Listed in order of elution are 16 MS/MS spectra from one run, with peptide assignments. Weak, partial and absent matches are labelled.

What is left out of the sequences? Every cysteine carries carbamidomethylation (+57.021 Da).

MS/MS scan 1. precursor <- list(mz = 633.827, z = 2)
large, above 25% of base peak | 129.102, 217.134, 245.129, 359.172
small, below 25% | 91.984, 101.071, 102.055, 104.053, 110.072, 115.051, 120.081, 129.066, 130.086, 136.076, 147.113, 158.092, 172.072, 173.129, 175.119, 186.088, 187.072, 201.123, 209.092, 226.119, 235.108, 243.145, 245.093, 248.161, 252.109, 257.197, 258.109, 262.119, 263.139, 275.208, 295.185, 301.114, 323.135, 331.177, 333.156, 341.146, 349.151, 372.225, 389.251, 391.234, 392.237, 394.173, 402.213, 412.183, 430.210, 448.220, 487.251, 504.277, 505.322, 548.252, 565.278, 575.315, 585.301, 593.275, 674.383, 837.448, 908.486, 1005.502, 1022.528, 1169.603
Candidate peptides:
1. PFNAYVADNKK [confident]
Theoretical neutral mass: 1265.6404 Da
Intensity explained: 77%
Bonds covered: 10 of 10
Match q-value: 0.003
Source protein: 30S ribosomal protein S1 (rpsA, A0A191W300)
Measured neutral mass: 1265.639 Da
Residues the ladder does not order: none
Matched peaks: imm. F 120.081 | y1-H2O 129.102 | y1-NH3 130.086 | imm. Y 136.076 | y1 147.113 | int NA-CO 158.092 | int NA 186.088 | int AD 187.072 | a2 217.134 | int AY 235.108 | int NK 243.145 | b2 245.129 | y2-H2O 257.197 | int FN 262.119 | int YV 263.139 | y2 275.208 | int ADN 301.114 | a3 331.177 | int FNA 333.156 | int NAY 349.151 | b3 359.172 | y3-NH3 372.225 | y3 389.251 | a4 402.213 | b4 430.210 | int NAYV 448.220 | y4-NH3 487.251 | y4 504.277 | a5 565.278 | y5 575.315 | y10 2+ 585.301 | b5 593.275 | y6 674.383 | y7 837.448 | y8 908.486 | y9-NH3 1005.502 | y9 1022.528 | y10 1169.603

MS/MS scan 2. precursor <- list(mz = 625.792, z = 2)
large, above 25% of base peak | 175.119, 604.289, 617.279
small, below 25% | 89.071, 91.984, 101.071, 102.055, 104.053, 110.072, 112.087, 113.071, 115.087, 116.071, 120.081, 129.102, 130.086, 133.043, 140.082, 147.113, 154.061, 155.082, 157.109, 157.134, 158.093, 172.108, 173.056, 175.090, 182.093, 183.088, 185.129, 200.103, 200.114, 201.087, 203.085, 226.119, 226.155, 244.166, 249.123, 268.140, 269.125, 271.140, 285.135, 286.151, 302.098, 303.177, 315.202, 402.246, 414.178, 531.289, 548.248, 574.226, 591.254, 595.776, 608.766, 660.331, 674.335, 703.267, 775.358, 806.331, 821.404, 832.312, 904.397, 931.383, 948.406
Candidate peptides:
1. (+43.01)-RFEDEEVQR [probable]
Theoretical neutral mass: 1249.5687 Da
Intensity explained: 56%
Bonds covered: 8 of 8
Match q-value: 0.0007
Source protein: Chaperone protein DnaK (dnaK, A0AAW4BBY5)
Measured neutral mass: 1249.569 Da
Residues the ladder does not order: none
Matched peaks: imm. Q 101.071 | imm. E 102.055 | imm. R-NH3 112.087 | imm. F 120.081 | y1-H2O 157.109 | y1-NH3 158.093 | y1 175.119 | b1 200.114 | y2-NH3 286.151 | y2 303.177 | y3 402.246 | y4 531.289 | b4-NH3 574.226 | b4 591.254 | p-NH3 2+ 617.279 | y5 660.331 | b5-NH3 703.267 | y6 775.358 | b6-NH3 832.312 | y7 904.397 | b7-NH3 931.383 | b7 948.406

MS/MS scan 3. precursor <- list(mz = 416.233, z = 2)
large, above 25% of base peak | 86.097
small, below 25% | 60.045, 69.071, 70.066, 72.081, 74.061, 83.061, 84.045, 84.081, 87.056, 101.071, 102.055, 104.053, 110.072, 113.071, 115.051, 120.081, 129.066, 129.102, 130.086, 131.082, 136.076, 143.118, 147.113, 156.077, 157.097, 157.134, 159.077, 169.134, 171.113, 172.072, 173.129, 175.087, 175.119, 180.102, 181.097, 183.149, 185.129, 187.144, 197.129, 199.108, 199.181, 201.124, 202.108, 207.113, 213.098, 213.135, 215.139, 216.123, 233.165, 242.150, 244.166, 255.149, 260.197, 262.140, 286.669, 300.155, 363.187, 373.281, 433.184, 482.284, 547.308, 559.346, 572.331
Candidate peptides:
1. (+43.01)-AGIALTDK [likely]
Measured neutral mass: 830.451 Da
Matched peaks: imm. T 74.061 | imm. K-NH3 84.081 | imm. L/I 86.097 | a1 87.056 | b1 115.051 | y1-H2O 129.102 | y1-NH3 130.086 | int GI-CO 143.118 | y1 147.113 | int IA-CO 157.134 | int GI 171.113 | b2 172.072 | int IA 185.129 | int LT-CO 187.144 | int LT-H2O 197.129 | int LT 215.139 | int GIA 242.150 | y2 262.140 | y3 363.187 | y5 547.308

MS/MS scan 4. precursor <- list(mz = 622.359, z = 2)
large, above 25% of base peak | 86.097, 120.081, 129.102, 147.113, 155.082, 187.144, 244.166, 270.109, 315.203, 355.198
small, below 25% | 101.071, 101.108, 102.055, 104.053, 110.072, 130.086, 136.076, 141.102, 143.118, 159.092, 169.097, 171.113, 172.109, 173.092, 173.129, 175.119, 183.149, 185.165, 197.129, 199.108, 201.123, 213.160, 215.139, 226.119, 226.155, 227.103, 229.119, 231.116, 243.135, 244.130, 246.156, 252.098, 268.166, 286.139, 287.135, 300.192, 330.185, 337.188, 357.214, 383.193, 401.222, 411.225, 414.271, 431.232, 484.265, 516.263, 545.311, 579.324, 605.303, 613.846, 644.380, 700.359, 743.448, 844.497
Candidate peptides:
1. (+43.01)-KDITVVMVAPK [probable]
Theoretical neutral mass: 1242.7006 Da
Intensity explained: 51%
Bonds covered: 10 of 10
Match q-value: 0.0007
Source protein: Ketol-acid reductoisomerase (NADP(+)) (ilvC, A0ABR9Z3U1)
Measured neutral mass: 1242.703 Da
Residues the ladder does not order: none
Matched peaks: imm. L/I 86.097 | imm. K 101.108 | imm. M 104.053 | y1-H2O 129.102 | y1-NH3 130.086 | y1 147.113 | b1 172.109 | y2-H2O 226.155 | y2 244.166 | int VAP 268.166 | b2-NH3 270.109 | b2 287.135 | int TVV 300.192 | y3 315.203 | int VVM 330.185 | b3-NH3 383.193 | int VMVA 401.222 | y4 414.271 | int TVVM 431.232 | y5 545.311 | p-NH3 2+ 613.846 | y6 644.380 | y7 743.448 | y8 844.497

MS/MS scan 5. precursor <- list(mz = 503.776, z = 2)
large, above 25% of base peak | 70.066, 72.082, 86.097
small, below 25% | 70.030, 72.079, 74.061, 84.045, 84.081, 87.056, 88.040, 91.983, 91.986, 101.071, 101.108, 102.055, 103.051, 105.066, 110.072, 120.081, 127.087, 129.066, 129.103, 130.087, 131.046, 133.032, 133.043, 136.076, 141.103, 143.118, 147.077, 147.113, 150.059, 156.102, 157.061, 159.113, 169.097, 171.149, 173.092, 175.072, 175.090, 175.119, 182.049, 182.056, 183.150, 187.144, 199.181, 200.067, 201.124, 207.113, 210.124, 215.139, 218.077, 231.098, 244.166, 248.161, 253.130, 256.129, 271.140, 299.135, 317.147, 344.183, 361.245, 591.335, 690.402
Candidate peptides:
1. (+43.01)-SSVVTELTK [probable]
Theoretical neutral mass: 1005.5342 Da
Intensity explained: 67%
Bonds covered: 7 of 8
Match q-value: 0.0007
Source protein: Large ribosomal subunit protein uL5 (rplE, A0A191W6H8)
Measured neutral mass: 1005.537 Da
Residues the ladder does not order: T5-E6
Matched peaks: imm. V 72.082 | imm. T 74.061 | imm. E-H2O 84.045 | imm. K-NH3 84.081 | imm. L/I 86.097 | imm. K 101.108 | imm. E 102.055 | a1 103.051 | y1-H2O 129.103 | y1-NH3 130.087 | b1 131.046 | y1 147.113 | int LT-CO 187.144 | b2-H2O 200.067 | int VT 201.124 | int LT 215.139 | b2 218.077 | int TE 231.098 | y2 248.161 | b3-H2O 299.135 | b3 317.147 | int TEL 344.183 | y3 361.245 | y5 591.335 | y6 690.402

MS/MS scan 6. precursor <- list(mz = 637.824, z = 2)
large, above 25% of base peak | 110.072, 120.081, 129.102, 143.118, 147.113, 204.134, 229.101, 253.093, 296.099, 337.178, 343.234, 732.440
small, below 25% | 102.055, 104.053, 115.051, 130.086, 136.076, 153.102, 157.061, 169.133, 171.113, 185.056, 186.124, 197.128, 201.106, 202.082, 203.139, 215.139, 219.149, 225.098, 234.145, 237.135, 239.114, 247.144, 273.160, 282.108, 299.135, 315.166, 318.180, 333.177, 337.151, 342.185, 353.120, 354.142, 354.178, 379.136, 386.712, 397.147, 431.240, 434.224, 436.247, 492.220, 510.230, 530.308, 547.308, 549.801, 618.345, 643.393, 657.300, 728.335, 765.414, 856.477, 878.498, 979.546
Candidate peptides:
1. (+43.01)-DHTLFALTEGK [probable]
Theoretical neutral mass: 1273.6303 Da
Intensity explained: 54%
Bonds covered: 9 of 10
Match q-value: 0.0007
Source protein: Large ribosomal subunit protein bL27 (rpmA, A0A191W196)
Measured neutral mass: 1273.633 Da
Residues the ladder does not order: D1-H2
Matched peaks: imm. E 102.055 | imm. H 110.072 | imm. F 120.081 | y1-H2O 129.102 | y1-NH3 130.086 | y1 147.113 | y2-H2O 186.124 | int TL-H2O 197.128 | y2 204.134 | int TL 215.139 | int HT 239.114 | b2 296.099 | y3-H2O 315.166 | y3 333.177 | b3-H2O 379.136 | b3 397.147 | y8-NH3 2+ 431.240 | y4 434.224 | b4-H2O 492.220 | b4 510.230 | y5 547.308 | y10-H2O 2+ 549.801 | y6 618.345 | b5 657.300 | b6 728.335 | y7 765.414 | y8 878.498 | y9 979.546

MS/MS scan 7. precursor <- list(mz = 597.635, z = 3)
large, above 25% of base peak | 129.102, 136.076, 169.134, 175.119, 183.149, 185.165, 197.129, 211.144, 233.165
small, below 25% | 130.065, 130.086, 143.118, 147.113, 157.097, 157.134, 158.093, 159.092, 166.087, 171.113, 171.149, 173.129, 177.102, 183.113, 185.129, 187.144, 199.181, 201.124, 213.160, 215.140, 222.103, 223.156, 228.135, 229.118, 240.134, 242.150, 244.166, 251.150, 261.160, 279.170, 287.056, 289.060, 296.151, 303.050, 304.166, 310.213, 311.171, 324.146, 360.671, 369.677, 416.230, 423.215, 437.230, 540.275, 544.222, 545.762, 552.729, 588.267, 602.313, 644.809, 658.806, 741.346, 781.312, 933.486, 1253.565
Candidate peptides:
1. VPLVEDDNAHVWHLF [confident]
Theoretical neutral mass: 1789.8788 Da
Intensity explained: 20%
Bonds covered: 8 of 14
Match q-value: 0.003
Measured neutral mass: 1789.883 Da
Residues the ladder does not order: V1-P2, V4-E5, D6-H10
Matched peaks: imm. W 159.092 | y1 166.087 | a2 169.134 | b2 197.129 | y2-H2O 261.160 | y2 279.170 | b3 310.213 | y3 416.230 | b10 2+ 545.762 | y4 602.313 | y12 2+ 741.346 | y10 1253.565

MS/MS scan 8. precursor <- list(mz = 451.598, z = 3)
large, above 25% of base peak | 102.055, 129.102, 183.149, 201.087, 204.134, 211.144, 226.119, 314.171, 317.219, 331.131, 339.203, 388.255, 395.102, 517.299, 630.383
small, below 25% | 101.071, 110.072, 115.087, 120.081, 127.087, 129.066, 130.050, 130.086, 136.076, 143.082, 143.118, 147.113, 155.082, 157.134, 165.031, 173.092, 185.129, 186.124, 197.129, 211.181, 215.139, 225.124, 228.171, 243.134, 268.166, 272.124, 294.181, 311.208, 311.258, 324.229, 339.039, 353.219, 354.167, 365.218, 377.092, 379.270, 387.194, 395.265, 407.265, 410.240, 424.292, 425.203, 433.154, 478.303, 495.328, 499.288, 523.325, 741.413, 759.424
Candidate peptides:
1. AGPLLAAELEALGK [confident]
Theoretical neutral mass: 1351.7711 Da
Intensity explained: 51%
Bonds covered: 11 of 13
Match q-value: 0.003
Source protein: Phosphoglycerate kinase (pgk, A0ABD4QZ19)
Measured neutral mass: 1351.772 Da
Residues the ladder does not order: A1-G2, L5-A6
Matched peaks: a2 101.071 | imm. E 102.055 | b2 129.066 | y1-H2O 129.102 | y1-NH3 130.086 | y1 147.113 | y2-H2O 186.124 | y2 204.134 | b3 226.119 | int GPL 268.166 | int AAE 272.124 | a4 311.208 | int AEL 314.171 | y3 317.219 | int PLL 324.229 | b4 339.203 | y4 388.255 | int PLLA 395.265 | a6 495.328 | y5-H2O 499.288 | y5 517.299 | b6 523.325 | y6 630.383 | y7-H2O 741.413 | y7 759.424

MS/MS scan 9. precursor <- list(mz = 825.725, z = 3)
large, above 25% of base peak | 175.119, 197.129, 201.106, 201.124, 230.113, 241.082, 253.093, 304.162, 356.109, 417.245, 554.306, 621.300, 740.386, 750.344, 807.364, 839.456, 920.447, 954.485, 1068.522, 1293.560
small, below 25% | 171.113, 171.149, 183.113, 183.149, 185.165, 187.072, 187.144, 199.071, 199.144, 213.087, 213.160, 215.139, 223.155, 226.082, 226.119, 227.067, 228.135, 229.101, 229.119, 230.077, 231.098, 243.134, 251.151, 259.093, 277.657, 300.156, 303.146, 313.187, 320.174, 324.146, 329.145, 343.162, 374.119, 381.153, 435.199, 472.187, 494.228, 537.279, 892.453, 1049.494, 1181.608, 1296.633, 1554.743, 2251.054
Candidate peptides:
1. YRDSVEGIEEDINDVWHLER picked at isotope +1 [confident]
Theoretical neutral mass: 2473.1510 Da
Intensity explained: 75%
Bonds covered: 17 of 19
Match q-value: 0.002
Measured neutral mass: 2474.153 Da (M+1 peak)
Residues the ladder does not order: Y1-R2, S4-V5
Matched peaks: int GI 171.113 | y1 175.119 | int EG 187.072 | int VE-CO 201.124 | int IE-CO 215.139 | int HL-CO 223.155 | int IN 228.135 | int VE 229.119 | int ND 230.077 | int EE-CO 231.098 | int EE-H2O 241.082 | int IE 243.134 | int HL 251.151 | int EE 259.093 | y4 2+ 277.657 | int EGI 300.156 | b2-NH3 303.146 | y2 304.162 | b2 320.174 | int WH 324.146 | int NDV 329.145 | int DIN 343.162 | int EED-H2O 356.109 | int EED 374.119 | y3 417.245 | b3 435.199 | y4-NH3 537.279 | y4 554.306 | b5 621.300 | y5 740.386 | b6 750.344 | b7 807.364 | y6 839.456 | a8 892.453 | b8 920.447 | y7 954.485 | b9 1049.494 | y8 1068.522 | y9 1181.608 | b11 1293.560 | y10 1296.633

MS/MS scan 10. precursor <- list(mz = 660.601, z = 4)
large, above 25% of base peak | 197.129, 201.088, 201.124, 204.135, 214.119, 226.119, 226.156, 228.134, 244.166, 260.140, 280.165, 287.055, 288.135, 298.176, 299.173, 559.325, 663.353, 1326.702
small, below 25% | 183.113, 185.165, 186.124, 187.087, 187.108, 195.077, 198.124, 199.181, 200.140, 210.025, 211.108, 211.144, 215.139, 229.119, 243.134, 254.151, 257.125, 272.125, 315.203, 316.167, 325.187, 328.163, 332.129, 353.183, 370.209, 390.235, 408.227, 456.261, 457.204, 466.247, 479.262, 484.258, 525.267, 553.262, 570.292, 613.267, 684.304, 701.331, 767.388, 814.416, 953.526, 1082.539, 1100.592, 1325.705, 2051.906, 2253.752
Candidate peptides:
1. LNAAAEMIPVTW(+15.99)PQFGSIHPFAPK picked at isotope +1 [probable]
Theoretical neutral mass: 2637.3414 Da
Intensity explained: 50%
Bonds covered: 12 of 23
Source protein: Glycine dehydrogenase (decarboxylating) (gcvP, A0AAW4AYF6)
Measured neutral mass: 2638.375 Da (M+1 peak)
Residues the ladder does not order: L1-N2, A5-E6, P9-W12, P13-Q14, G16-H19, P20-F21, P23-K24
Matched peaks: a2 200.140 | b2-NH3 211.108 | int AAA 214.119 | y2-H2O 226.156 | b2 228.134 | y2 244.166 | int NAA 257.125 | int AAE 272.125 | y5 2+ 280.165 | y3-NH3 298.176 | b3 299.173 | y3 315.203 | int PFA 316.167 | int NAAA 328.163 | int AEM 332.129 | b4-NH3 353.183 | b4 370.209 | b6-NH3 553.262 | y5 559.325 | b6 570.292 | y12 2+ 663.353 | b7-NH3 684.304 | b7 701.331 | b8 814.416 | y9 953.526 | y10 1100.592 | y12 1325.705 | y12 iso1 1326.702

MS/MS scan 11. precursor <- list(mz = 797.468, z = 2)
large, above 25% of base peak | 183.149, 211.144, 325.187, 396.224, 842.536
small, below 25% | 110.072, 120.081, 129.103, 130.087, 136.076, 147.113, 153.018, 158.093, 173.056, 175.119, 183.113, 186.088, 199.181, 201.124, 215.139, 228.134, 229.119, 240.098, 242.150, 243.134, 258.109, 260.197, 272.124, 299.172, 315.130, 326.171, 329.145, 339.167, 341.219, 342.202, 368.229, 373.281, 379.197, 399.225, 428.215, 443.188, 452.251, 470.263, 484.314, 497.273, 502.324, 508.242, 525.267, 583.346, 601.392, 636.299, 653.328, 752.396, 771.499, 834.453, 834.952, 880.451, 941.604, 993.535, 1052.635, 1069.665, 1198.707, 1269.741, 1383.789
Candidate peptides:
1. PLNAEQVAGLVELLK [confident]
Theoretical neutral mass: 1592.9138 Da
Intensity explained: 86%
Bonds covered: 13 of 14
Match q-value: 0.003
Source protein: Aconitate hydratase B (acnB, A0AAW4BFE4)
Measured neutral mass: 1592.921 Da
Residues the ladder does not order: P1-L2
Matched peaks: y1-H2O 129.103 | y1-NH3 130.087 | y1 147.113 | int NA-CO 158.093 | a2 183.149 | int NA 186.088 | int VE-CO 201.124 | b2 211.144 | int EL-CO 215.139 | int LN 228.134 | int VE 229.119 | int EQ-H2O 240.098 | int AGL 242.150 | int EL 243.134 | int EQ 258.109 | y2 260.197 | int LNA 299.172 | int NAE 315.130 | b3 325.187 | int AEQ 329.145 | int VAGL 341.219 | int LVE 342.202 | a4 368.229 | y3 373.281 | b4-NH3 379.197 | b4 396.224 | int GLVE 399.225 | int LNAE 428.215 | int NAEQ 443.188 | y4-H2O 484.314 | a5 497.273 | y4 502.324 | b5-NH3 508.242 | b5 525.267 | y5 601.392 | b6-NH3 636.299 | b6 653.328 | b7 752.396 | y7 771.499 | y8 842.536 | b9 880.451 | y9 941.604 | b10 993.535 | y10-NH3 1052.635 | y10 1069.665 | y11 1198.707 | y12 1269.741 | y13 1383.789

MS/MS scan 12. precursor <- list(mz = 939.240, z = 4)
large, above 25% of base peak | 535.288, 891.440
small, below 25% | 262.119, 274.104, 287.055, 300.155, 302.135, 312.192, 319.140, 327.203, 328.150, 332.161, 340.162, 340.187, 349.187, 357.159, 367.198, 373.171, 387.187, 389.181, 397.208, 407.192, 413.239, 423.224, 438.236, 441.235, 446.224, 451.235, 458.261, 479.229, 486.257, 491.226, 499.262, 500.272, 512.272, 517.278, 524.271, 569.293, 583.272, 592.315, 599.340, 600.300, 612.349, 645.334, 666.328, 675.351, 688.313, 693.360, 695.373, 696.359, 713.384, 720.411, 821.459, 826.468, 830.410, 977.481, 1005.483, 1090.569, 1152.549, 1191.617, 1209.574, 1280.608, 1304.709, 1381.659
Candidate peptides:
1. NIVSDAILGQGQKP(+15.99)AYFLTPEITAGFNPQMPAYGK picked at isotope +1 [possible]
2. NIVSDAILGQGQKPAYFLTP(+15.99)EITAGFNPQMPAYGK picked at isotope +1 [possible]
Measured neutral mass: 3752.931 Da (M+1 peak)
Matched peaks for the leading candidate: int FN 262.119 | int SDA 274.104 | int DAI 300.155 | int VSD 302.135 | int LTP 312.192 | int GFN 319.140 | b3 327.203 | int TPE 328.150 | int PAY 332.161 | int NPQ 340.162 | int PEI 340.187 | y3-H2O 349.187 | int PQM 357.159 | y3 367.198 | int VSDA 373.171 | int SDAI 387.187 | y7-NH3 2+ 389.181 | b4-NH3 397.208 | int DAIL 413.239 | y4 438.236 | int LTPE 441.235 | y8 2+ 446.224 | int PEITA 512.272 | y5 535.288 | int PEITAG 569.293 | b6-NH3 583.272 | b6 600.300 | y6 666.328 | int PQMPAY 688.313 | b7-H2O 695.373 | b7-NH3 696.359 | b7 713.384 | b8 826.468 | y8 891.440 | y9 1005.483 | y10 1152.549 | y11 1209.574 | y12 1280.608 | y13 1381.659

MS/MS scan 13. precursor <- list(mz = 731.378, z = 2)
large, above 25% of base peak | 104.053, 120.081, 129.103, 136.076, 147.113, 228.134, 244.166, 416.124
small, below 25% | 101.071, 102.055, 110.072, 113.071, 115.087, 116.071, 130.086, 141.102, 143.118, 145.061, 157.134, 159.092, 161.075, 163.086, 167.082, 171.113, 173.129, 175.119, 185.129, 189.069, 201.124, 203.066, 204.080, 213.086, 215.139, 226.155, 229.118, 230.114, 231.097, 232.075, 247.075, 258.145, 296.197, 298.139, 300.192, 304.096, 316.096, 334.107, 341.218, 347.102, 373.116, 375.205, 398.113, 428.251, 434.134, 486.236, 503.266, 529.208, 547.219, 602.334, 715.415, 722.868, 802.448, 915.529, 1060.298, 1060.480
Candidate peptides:
1. (+43.01)-GMDSLLSIVQMPK [probable]
Theoretical neutral mass: 1460.7367 Da
Intensity explained: 69%
Bonds covered: 11 of 12
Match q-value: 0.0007
Source protein: N5-carboxyaminoimidazole ribonucleotide mutase (purE, A0A1Q1LCW8)
Measured neutral mass: 1460.741 Da
Residues the ladder does not order: G1-M2
Matched peaks: imm. Q 101.071 | imm. M 104.053 | y1-H2O 129.103 | y1-NH3 130.086 | y1 147.113 | int SL-CO 173.129 | int SL 201.124 | int DS 203.066 | a2 204.080 | y2-H2O 226.155 | int VQ 228.134 | b2 232.075 | y2 244.166 | int MD 247.075 | int SIV 300.192 | int MDS-H2O 316.096 | int MDS 334.107 | int IVQ 341.218 | b3 347.102 | y3 375.205 | b4-H2O 416.124 | int SIVQ 428.251 | b4 434.134 | y4-NH3 486.236 | y4 503.266 | b5-H2O 529.208 | b5 547.219 | y5 602.334 | y6 715.415 | p-NH3 2+ 722.868 | y7 802.448 | y8 915.529

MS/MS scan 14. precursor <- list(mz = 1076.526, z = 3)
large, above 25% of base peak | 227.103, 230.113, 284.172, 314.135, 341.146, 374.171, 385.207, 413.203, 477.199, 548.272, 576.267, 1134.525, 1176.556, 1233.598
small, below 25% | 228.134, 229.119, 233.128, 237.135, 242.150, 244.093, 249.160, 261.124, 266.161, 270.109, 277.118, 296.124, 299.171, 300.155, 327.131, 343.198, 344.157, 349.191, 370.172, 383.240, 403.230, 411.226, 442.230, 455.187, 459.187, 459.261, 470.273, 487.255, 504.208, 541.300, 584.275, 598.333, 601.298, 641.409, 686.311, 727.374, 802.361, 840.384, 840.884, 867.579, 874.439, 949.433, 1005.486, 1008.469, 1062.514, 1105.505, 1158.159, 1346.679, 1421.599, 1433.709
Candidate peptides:
1. YPTDVPEFINPDQYLSLVEMFEQSVHK picked at isotope +2 [probable]
Theoretical neutral mass: 3224.5376 Da
Intensity explained: 66%
Bonds covered: 18 of 26
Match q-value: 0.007
Source protein: Long-chain-fatty-acid--CoA ligase (fadD, A0A1Q1KNF9)
Measured neutral mass: 3226.556 Da (M+2 peak)
Residues the ladder does not order: Y1-P2, T3-D4, P6-E7, P11-L15, H26-K27
Matched peaks: a2 233.128 | b2 261.124 | y2-H2O 266.161 | y2 284.172 | int PTD-H2O 296.124 | int PTD 314.135 | int NPD 327.131 | int PDQ 341.146 | b3-H2O 344.157 | int PEF 374.171 | y3 383.240 | int PTDV 413.203 | int NPDQ 455.187 | b4-H2O 459.187 | y4 470.273 | b4 477.199 | int PEFI 487.255 | int PDQY 504.208 | a5 548.272 | b5 576.267 | y5 598.333 | int PEFIN 601.298 | y6 727.374 | b7 802.361 | y7 874.439 | b8 949.433 | y8 1005.486 | b9 1062.514 | y9 1134.525 | b10 1176.556 | y10 1233.598 | y11 1346.679 | y12 1433.709

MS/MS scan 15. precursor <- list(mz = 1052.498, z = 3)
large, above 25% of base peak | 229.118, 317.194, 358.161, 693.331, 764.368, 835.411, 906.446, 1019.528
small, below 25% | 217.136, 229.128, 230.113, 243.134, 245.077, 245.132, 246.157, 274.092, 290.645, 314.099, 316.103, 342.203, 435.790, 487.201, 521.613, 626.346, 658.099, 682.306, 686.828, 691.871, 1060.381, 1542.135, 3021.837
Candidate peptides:
1. VEIDESLMEDDKEMLEDLIAAAFNDAAR picked at isotope +2 [probable]
Theoretical neutral mass: 3152.4530 Da
Intensity explained: 77%
Bonds covered: 9 of 27
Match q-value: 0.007
Source protein: Nucleoid-associated protein DYL72_13040 (DYL72_13040, A0A191W2U4)
Measured neutral mass: 3154.472 Da (M+2 peak)
Residues the ladder does not order: V1-E2, D4-L18, F23-D25, A27-R28
Matched peaks: int LM-CO 217.136 | b2 229.118 | y2-NH3 229.128 | int EI 243.134 | int DE 245.077 | int LM 245.132 | y2 246.157 | y3 317.194 | b3 342.203 | int EID 358.161 | int EIDE 487.201 | y6 693.331 | y7 764.368 | y8 835.411 | y9 906.446 | y10 1019.528

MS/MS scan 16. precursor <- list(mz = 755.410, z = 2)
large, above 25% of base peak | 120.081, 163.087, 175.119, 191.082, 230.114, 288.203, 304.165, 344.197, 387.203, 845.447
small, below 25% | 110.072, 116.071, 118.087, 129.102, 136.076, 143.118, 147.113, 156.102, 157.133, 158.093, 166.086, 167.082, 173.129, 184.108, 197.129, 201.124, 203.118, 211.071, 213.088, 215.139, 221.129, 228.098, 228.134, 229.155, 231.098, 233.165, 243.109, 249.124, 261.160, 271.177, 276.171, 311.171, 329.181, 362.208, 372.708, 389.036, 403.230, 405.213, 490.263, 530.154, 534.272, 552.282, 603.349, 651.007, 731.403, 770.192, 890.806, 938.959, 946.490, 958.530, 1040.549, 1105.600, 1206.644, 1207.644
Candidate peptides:
1. (+43.01)-FITFLNGALSDIR [probable]
Theoretical neutral mass: 1508.7987 Da
Intensity explained: 83%
Bonds covered: 11 of 12
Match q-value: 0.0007
Measured neutral mass: 1508.805 Da
Residues the ladder does not order: G7-A8
Matched peaks: imm. F 120.081 | y1-NH3 158.093 | a1 163.087 | int LS-CO 173.129 | y1 175.119 | b1 191.082 | int IT-H2O 197.129 | int LS 201.124 | int IT 215.139 | int TF-CO 221.129 | int LN 228.134 | int FL-CO 233.165 | int NGA 243.109 | int TF 249.124 | int FL 261.160 | y2-NH3 271.177 | a2 276.171 | y2 288.203 | b2 304.165 | y6-NH3 2+ 329.181 | int ITF-H2O 344.197 | int ITF 362.208 | b3-H2O 387.203 | y3 403.230 | b3 405.213 | y4 490.263 | b4-H2O 534.272 | b4 552.282 | y5 603.349 | y7 731.403 | y8 845.447 | y9 958.530 | y10 1105.600 | y11 1206.644 | y11 iso1 1207.644

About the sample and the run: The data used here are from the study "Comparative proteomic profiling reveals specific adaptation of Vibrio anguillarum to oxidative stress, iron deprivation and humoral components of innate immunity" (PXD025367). The sample material stems from Vibrio anguillarum. The study examines how the fish pathogen Vibrio anguillarum adapts its proteome to conditions mimicking vibriosis: growth phase, oxidative stress, iron limitation and exposure to salmon serum (complement). Cell pellets and secretomes were profiled by label-free proteomics. Cultures in LB with 2% salt (LBs20) at 25°C harvested at several OD600 values or grown in M9va with salmon serum; pellet and secretome separated, bead homogenization, TCA precipitation, trypsin digestion, nanoLC-MS/MS on Ultimate 3000 with Q Exactive. The protease here was trypsin. The measurements used Q Exactive as the mass spectrometer and HCD for fragmentation.